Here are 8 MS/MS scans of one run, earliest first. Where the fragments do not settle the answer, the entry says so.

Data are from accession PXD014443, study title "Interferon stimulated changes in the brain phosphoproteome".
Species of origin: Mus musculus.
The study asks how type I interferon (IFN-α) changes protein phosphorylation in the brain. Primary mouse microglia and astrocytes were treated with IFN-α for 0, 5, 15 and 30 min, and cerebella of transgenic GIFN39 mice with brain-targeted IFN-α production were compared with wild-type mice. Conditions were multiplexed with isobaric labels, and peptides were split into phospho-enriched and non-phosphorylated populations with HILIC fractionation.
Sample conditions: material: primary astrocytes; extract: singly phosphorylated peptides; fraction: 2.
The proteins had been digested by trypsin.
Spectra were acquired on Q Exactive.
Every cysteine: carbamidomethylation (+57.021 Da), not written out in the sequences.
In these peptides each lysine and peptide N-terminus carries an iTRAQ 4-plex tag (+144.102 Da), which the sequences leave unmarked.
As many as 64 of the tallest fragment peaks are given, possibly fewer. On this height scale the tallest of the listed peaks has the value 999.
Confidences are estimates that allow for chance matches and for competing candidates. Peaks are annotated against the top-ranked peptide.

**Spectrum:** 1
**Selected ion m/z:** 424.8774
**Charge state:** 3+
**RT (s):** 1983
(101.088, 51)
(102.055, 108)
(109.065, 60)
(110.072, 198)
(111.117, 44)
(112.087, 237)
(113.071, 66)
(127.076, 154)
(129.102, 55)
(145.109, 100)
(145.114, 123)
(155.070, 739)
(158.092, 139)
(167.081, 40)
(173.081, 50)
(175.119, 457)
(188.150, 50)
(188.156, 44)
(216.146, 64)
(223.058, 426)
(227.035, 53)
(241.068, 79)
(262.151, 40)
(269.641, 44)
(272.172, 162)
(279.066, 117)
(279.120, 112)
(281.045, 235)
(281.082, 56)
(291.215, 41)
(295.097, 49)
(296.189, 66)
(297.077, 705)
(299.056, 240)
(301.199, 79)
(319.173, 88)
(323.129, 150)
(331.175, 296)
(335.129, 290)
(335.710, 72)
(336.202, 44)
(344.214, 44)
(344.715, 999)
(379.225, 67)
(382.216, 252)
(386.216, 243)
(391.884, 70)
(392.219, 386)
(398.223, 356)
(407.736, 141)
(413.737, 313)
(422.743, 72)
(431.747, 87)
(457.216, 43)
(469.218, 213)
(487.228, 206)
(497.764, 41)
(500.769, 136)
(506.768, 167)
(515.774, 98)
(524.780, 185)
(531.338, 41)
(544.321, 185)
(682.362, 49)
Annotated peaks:
| m/z | ion |
|---|---|
| 344.715 | y5++ |
| 175.119 | y1 |
| 392.219 | p-H3PO4+++ |
| 331.175 | b2 |
| 112.087 | imm R-NH3 |
| 469.218 | b6-NH3++ |
| 487.228 | b4-H3PO4 |
| 158.092 | y1-NH3 |
| 500.769 | b8-H3PO4++ |
| 145.109 | whole tag |
| 319.173 | y3 |
| 335.710 | y5-H2O++ |
| 422.743 | y7-H3PO4++ |
| 379.225 | y6-H3PO4++ |
| 296.189 | y4++ |
| 216.146 | b1 |
| 188.150 | a1 |
| 336.202 | y5-NH3++ |
| 262.151 | y2 |
Putative peptide: ADSS[+79.9663]PKGSR
Reliability: probable, 95%
Could also be: n/a
Modified residues: phosphorylation on S4; Calculated monoisotopic mass: 1271.6115 Da; Error: -0.9 ppm; Cleavages seen: 7 of 8; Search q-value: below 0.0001

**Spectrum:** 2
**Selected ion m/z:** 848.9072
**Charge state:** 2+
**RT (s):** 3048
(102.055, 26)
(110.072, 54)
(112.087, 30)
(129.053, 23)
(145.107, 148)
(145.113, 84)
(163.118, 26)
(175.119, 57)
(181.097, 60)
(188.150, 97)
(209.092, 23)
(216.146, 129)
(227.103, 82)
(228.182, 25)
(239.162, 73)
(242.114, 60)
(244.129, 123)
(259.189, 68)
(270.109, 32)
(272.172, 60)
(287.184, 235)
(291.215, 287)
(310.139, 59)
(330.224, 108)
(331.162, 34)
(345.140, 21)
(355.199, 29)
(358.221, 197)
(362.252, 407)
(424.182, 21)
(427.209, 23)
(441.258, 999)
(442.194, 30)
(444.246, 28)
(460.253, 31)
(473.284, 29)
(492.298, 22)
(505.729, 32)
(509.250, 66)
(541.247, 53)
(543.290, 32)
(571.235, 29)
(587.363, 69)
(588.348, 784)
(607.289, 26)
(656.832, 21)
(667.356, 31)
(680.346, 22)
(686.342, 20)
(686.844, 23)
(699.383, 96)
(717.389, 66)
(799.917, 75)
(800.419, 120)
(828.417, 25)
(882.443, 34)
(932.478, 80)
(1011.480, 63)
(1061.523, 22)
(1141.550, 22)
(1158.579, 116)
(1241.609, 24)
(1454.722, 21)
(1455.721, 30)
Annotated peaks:
| m/z | ion |
|---|---|
| 441.258 | b4-H3PO4 |
| 287.184 | b2 |
| 358.221 | b3 |
| 216.146 | b1 |
| 800.419 | p-H3PO4++ 13C |
| 1158.579 | y9 |
| 330.224 | a3 |
| 188.150 | a1 |
| 799.917 | p-H3PO4++ |
| 259.189 | a2 |
| 175.119 | y1 |
| 112.087 | imm R-NH3 |
| 1241.609 | y10-H3PO4 |
| 1141.550 | y9-NH3 |
| 656.832 | y11-H3PO4++ |
Putative peptide: AAAT[+79.9663]IYINDTYTR
Reliability: probable, 95%
Could also be: n/a
Modified residues: phosphorylation on T4; Calculated monoisotopic mass: 1695.7991 Da; Error: +0.4 ppm; Cleavages seen: 5 of 12; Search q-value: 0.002

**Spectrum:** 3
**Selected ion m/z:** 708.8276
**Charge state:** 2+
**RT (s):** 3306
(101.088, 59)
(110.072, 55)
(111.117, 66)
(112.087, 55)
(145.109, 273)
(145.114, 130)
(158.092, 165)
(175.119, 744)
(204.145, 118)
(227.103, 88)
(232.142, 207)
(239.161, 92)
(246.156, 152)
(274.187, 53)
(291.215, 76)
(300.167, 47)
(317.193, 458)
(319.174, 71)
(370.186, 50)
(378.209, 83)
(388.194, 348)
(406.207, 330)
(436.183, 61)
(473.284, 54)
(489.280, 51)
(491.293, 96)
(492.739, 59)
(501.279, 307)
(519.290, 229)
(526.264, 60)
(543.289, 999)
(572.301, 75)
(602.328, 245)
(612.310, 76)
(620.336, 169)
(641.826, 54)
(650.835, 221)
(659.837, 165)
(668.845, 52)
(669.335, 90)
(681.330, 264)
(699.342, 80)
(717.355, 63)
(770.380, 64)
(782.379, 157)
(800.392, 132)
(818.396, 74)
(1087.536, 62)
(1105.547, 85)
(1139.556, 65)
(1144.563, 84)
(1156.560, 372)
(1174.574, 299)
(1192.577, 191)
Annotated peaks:
| m/z | ion |
|---|---|
| 543.289 | y5 |
| 175.119 | y1 |
| 317.193 | y3 |
| 388.194 | b3-H2O |
| 406.207 | b3 |
| 501.279 | b4-H2O |
| 145.109 | whole tag |
| 602.328 | b5-H2O |
| 519.290 | b4 |
| 232.142 | b1 |
| 620.336 | b5 |
| 659.837 | p-H3PO4++ |
| 158.092 | y1-NH3 |
| 246.156 | y2 |
| 800.392 | y8-H3PO4 |
| 204.145 | a1 |
| 491.293 | a4 |
| 227.103 | int PE |
| 1144.563 | b11-H3PO4 |
| 378.209 | a3 |
| 699.342 | y7-H3PO4 |
| 612.310 | y6-H3PO4 |
| 319.174 | b2 |
| 1087.536 | y11-H3PO4 |
| 526.264 | y5-NH3 |
| 112.087 | imm R-NH3 |
| 300.167 | y3-NH3 |
Putative peptide: SSSLTSS[+79.9663]PEAAR
Reliability: confident, 98%
Could also be: n/a
Modified residues: phosphorylation on S7; Calculated monoisotopic mass: 1415.6415 Da; Error: -0.6 ppm; Cleavages seen: 9 of 11

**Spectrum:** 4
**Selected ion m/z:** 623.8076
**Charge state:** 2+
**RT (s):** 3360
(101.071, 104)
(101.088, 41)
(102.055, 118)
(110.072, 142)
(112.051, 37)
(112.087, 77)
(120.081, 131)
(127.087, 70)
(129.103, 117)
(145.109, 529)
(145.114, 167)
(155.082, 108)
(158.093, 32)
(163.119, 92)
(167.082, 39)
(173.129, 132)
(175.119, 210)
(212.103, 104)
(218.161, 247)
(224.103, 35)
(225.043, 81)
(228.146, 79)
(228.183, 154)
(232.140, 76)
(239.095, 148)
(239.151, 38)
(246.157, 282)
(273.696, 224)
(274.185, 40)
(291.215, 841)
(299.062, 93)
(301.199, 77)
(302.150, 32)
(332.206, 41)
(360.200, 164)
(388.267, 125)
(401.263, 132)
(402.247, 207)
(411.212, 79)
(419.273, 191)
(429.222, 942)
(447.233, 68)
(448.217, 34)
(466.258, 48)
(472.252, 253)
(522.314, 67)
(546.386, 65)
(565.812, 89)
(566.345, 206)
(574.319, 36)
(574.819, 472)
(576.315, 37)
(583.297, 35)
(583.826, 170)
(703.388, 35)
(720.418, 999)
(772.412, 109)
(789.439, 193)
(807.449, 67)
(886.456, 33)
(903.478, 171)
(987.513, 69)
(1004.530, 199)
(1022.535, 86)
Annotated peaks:
| m/z | ion |
|---|---|
| 720.418 | y5 |
| 429.222 | b3-H3PO4 |
| 291.215 | y1 |
| 145.109 | whole tag |
| 574.819 | p-H3PO4++ |
| 246.157 | b1 |
| 218.161 | a1 |
| 402.247 | y2-NH3 |
| 566.345 | y3 |
| 789.439 | y6-H3PO4 |
| 419.273 | y2 |
| 903.478 | y7-H3PO4 |
| 360.200 | b2 |
| 401.263 | y2-H2O |
| 120.081 | imm F |
| 155.082 | int PG |
| 101.071 | imm Q |
| 127.087 | int PG-CO |
| 332.206 | a2 |
| 274.185 | y1-NH3 |
| 703.388 | y5-NH3 |
| 583.297 | b5-H3PO4 |
| 302.150 | int PGF |
Putative peptide: TNS[+79.9663]PGFQK
Reliability: confident, 99%
Could also be: n/a
Modified residues: phosphorylation on S3; Calculated monoisotopic mass: 1245.5998 Da; Error: +0.6 ppm; Cleavages seen: 6 of 7; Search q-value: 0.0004

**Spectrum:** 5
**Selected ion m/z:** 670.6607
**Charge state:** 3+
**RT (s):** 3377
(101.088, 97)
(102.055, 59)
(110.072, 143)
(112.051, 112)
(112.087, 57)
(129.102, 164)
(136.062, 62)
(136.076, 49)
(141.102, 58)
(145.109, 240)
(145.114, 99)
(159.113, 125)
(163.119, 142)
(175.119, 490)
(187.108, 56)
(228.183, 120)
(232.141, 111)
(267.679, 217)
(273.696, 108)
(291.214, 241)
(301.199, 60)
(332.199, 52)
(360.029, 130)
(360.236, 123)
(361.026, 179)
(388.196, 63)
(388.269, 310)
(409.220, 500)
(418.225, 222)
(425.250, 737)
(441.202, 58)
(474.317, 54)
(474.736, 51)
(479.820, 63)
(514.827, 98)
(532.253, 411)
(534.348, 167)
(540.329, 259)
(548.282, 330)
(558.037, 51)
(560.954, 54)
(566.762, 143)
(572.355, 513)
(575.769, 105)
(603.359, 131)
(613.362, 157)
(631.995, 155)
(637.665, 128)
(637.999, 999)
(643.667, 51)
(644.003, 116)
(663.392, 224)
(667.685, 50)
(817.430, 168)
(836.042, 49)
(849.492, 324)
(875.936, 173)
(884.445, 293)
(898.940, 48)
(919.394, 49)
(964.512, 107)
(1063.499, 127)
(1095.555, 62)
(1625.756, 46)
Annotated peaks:
| m/z | ion |
|---|---|
| 637.999 | p-H3PO4+++ |
| 425.250 | y6++ |
| 409.220 | b5-H3PO4++ |
| 175.119 | y1 |
| 532.253 | b7-H3PO4++ |
| 548.282 | y8++ |
| 849.492 | y6 |
| 145.109 | whole tag |
| 663.392 | y4 |
| 267.679 | y3++ |
| 817.430 | b5-H3PO4 |
| 534.348 | y3 |
| 1063.499 | b7-H3PO4 |
| 159.113 | int SV-CO |
| 360.236 | int SK |
| 232.141 | b1 |
| 964.512 | y7 |
| 575.769 | b8-H3PO4++ |
| 1095.555 | y8 |
| 102.055 | imm E |
| 112.087 | imm R-NH3 |
| 187.108 | int SV |
| 332.199 | y4++ |
| 474.736 | b6-H3PO4++ |
Putative peptide: SKS[+79.9663]EDMDSVESKR
Reliability: likely, 80%
Could also be: S[+79.9663]KSEDMDSVESKR (unlikely, 15%)
The site of the modification is ambiguous.

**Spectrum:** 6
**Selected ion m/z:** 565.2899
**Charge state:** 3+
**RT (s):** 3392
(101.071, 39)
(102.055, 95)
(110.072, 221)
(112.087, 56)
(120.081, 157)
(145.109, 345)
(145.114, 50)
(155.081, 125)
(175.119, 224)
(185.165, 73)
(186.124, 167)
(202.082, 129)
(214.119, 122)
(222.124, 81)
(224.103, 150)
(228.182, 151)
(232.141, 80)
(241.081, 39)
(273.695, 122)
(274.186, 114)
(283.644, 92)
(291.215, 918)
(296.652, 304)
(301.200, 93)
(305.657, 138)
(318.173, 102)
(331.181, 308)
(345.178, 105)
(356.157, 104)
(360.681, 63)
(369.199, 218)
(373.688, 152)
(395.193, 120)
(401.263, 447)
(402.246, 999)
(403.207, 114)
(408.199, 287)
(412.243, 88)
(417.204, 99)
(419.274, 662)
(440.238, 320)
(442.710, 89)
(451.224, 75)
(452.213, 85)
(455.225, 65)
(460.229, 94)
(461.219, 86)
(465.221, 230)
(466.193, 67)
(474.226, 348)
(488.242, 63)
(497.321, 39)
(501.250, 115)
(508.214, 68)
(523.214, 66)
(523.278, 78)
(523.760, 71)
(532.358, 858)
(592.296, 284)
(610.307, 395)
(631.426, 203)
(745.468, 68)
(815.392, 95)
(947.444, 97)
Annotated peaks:
| m/z | ion |
|---|---|
| 402.246 | y2-NH3 |
| 291.215 | y1 |
| 532.358 | y3 |
| 419.274 | y2 |
| 401.263 | y2-H2O |
| 610.307 | b5-H3PO4 |
| 145.109 | whole tag |
| 440.238 | b3 |
| 110.072 | imm H |
| 369.199 | b2 |
| 631.426 | y4 |
| 186.124 | int NV-CO |
| 305.657 | b5-H3PO4++ |
| 202.082 | int SN |
| 155.081 | int PG |
| 214.119 | int NV |
| 274.186 | y1-NH3 |
| 356.157 | int PGSN |
| 412.243 | a3 |
| 232.141 | b1 |
| 523.278 | b4-H2O |
| 745.468 | y5 |
| 466.193 | b8-H2O++ |
| 523.214 | b9-H2O++ |
| 455.225 | int PGSNV |
| 488.242 | y12+++ |
| 101.071 | imm Q |
Putative peptide: SHATS[+79.9663]PGSNVIQK
Reliability: likely, 75%
Could also be: SHAT[+79.9663]SPGSNVIQK (unlikely, 20%)
The site of the modification is ambiguous.

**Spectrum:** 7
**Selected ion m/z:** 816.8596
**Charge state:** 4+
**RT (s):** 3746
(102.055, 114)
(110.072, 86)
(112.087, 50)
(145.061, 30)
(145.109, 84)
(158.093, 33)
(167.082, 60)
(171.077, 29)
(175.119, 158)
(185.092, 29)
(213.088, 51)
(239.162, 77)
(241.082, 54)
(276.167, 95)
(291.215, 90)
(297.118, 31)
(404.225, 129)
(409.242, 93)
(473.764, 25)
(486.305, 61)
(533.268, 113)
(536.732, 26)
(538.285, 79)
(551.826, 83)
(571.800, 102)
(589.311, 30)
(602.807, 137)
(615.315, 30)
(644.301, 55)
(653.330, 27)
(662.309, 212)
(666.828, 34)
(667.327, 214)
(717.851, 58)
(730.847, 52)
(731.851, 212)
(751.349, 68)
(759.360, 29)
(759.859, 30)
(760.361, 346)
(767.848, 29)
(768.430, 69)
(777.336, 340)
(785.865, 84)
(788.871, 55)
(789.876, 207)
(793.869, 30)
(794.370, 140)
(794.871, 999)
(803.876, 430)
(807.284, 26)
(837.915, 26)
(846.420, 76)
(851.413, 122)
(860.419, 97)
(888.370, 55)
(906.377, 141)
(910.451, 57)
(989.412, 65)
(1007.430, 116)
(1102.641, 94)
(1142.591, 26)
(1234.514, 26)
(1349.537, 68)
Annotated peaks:
| m/z | ion |
|---|---|
| 794.871 | b11-H2O++ |
| 803.876 | b11++ |
| 760.361 | b10++ |
| 777.336 | y6 |
| 667.327 | b8++ |
| 662.309 | y5 |
| 731.851 | b9++ |
| 175.119 | y1 |
| 906.377 | y7 |
| 602.807 | b7++ |
| 404.225 | y3 |
| 851.413 | b12-H2O++ |
| 1007.430 | y8 |
| 102.055 | imm E |
| 533.268 | y4 |
| 860.419 | b12++ |
| 276.167 | y2 |
| 409.242 | b4++ |
| 145.109 | whole tag |
| 538.285 | b6++ |
| 751.349 | b10-H2O++ |
| 989.412 | y8-H2O |
| 888.370 | y7-H2O |
| 644.301 | y5-H2O |
| 112.087 | imm R-NH3 |
| 158.093 | y1-NH3 |
| 145.061 | int GS |
| 1234.514 | y11-H3PO4 |
| 473.764 | b5++ |
Putative peptide: KREDEEEEEGSIVNGS[+79.9663]TTEDEEQTR
Reliability: possible, 45%
Could also be: KREDEEEEEGSIVNGST[+79.9663]TEDEEQTR (unlikely, 30%); KREDEEEEEGSIVNGSTT[+79.9663]EDEEQTR (unlikely, 15%); KREDEEEEEGS[+79.9663]IVNGSTTEDEEQTR (unlikely, 10%)
The site of the modification is ambiguous.

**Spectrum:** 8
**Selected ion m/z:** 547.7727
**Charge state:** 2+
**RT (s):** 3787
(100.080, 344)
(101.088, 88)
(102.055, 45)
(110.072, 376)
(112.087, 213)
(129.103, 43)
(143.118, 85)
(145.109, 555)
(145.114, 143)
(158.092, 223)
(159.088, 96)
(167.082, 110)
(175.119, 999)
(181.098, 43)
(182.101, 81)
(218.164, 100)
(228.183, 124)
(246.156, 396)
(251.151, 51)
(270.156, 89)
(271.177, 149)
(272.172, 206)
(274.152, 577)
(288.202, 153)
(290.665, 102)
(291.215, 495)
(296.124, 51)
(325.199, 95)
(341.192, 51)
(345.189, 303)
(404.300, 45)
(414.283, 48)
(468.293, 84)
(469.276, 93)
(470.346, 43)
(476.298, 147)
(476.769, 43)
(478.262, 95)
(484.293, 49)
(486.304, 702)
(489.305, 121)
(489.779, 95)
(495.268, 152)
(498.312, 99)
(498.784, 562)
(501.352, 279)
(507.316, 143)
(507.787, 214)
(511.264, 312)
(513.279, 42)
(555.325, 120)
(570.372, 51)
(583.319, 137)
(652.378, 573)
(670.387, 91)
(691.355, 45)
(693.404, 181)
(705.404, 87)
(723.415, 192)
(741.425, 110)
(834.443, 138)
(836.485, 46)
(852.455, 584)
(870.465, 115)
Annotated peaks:
| m/z | ion |
|---|---|
| 175.119 | y1 |
| 486.304 | y4 |
| 274.152 | b1 |
| 652.378 | y6-H3PO4 |
| 498.784 | p-H3PO4++ |
| 145.109 | whole tag |
| 246.156 | a1 |
| 511.264 | b4-H3PO4 |
| 345.189 | b2 |
| 158.092 | y1-NH3 |
| 112.087 | imm R-NH3 |
| 723.415 | y7-H3PO4 |
| 288.202 | y2 |
| 271.177 | y2-NH3 |
| 555.325 | y5-H3PO4 |
| 469.276 | y4-NH3 |
| 468.293 | y4-H2O |
| 102.055 | imm E |
Putative peptide: EAPS[+79.9663]PTLR
Reliability: confident, 99%
Could also be: n/a
Modified residues: phosphorylation on S4; Calculated monoisotopic mass: 1093.5291 Da; Error: +1.6 ppm; Cleavages seen: 5 of 7; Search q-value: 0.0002